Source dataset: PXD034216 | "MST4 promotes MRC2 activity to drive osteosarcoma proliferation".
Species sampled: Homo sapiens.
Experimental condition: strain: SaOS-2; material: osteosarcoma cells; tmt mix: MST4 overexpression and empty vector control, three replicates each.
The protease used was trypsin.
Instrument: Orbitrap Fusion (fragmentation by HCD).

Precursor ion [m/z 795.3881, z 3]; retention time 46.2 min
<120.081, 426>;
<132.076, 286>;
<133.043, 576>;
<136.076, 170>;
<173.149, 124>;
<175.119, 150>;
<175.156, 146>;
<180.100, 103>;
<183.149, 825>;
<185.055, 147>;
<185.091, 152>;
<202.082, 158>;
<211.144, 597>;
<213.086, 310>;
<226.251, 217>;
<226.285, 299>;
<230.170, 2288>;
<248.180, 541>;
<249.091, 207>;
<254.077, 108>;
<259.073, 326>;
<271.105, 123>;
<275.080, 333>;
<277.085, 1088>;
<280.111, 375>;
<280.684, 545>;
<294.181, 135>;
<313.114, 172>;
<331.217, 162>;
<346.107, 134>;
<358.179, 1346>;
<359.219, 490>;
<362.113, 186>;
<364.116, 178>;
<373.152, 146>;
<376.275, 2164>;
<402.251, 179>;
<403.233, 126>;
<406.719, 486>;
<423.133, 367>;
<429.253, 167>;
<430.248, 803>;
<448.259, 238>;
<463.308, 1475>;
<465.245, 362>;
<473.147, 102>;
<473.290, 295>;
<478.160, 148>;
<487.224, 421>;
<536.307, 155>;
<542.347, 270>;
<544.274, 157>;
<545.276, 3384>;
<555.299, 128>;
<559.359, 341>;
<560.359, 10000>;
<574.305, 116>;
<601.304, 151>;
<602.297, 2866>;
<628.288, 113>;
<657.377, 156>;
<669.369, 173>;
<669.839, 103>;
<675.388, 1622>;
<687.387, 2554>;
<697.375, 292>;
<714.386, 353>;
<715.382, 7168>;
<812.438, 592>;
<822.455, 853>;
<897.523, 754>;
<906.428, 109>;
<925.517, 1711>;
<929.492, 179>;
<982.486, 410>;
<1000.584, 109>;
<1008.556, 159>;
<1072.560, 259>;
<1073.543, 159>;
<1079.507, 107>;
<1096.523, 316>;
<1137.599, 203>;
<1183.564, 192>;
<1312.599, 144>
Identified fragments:
Imm-F 120.081
Imm-C(cam) 133.043
int(LP-CO) 183.149
int(PS) 185.091
int(SN) 202.082
int(LP) 211.144
int(DP) 213.086
intact tag 230.170
int(M[Oxidation]E-CO) 249.091
int(M[Oxidation]E-H2O) 259.073
int(NC[Carbamidomethyl]) 275.080
int(M[Oxidation]E) 277.085
y3++ 280.684
a1 331.217
int(M[Oxidation]ES-H2O) 346.107
int(PIM[Oxidation]) 358.179
int(SNC[Carbamidomethyl]) 362.113
int(M[Oxidation]ES) 364.116
y1 376.275
a2 402.251
int(C[Carbamidomethyl]FD) 423.133
b2 430.248
y2 463.308
int(M[Oxidation]ESN) 478.160
int(PIM[Oxidation]E) 487.224
y3-H2O 542.347
b3 545.276
y3 560.359
a4 574.305
b4 602.297
y4-H2O 657.377
y4 675.388
a5 687.387
b5-H2O 697.375
b5 715.382
b6 812.438
y5 822.455
a7 897.523
b7 925.517
y6 982.486
b8-CH4SO 1008.556
b8 1072.560
y7-NH3 1079.507
y7 1096.523
b9-CH4SO 1137.599
y8 1183.564
y9 1312.599
Suggested sequence: [TMT6plex]-EAN[Deamidated]GLPIM[Oxidation]ESNC[Carbamidomethyl]FDPSK[TMT6plex], very strong
Modified residues: a TMT 6/10/11-plex tag on the N-terminus, deamidation on N3, oxidation on M8, carbamidomethylation on C12 and a TMT 6/10/11-plex tag on K17; Molecular formula: C96[13C]8H164N22[15N]2O35S2; Calculated monoisotopic mass: 2383.1441 Da; Explained intensity: 86%; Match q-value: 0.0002; Taxon: Homo sapiens; Measured neutral mass: 2383.142 Da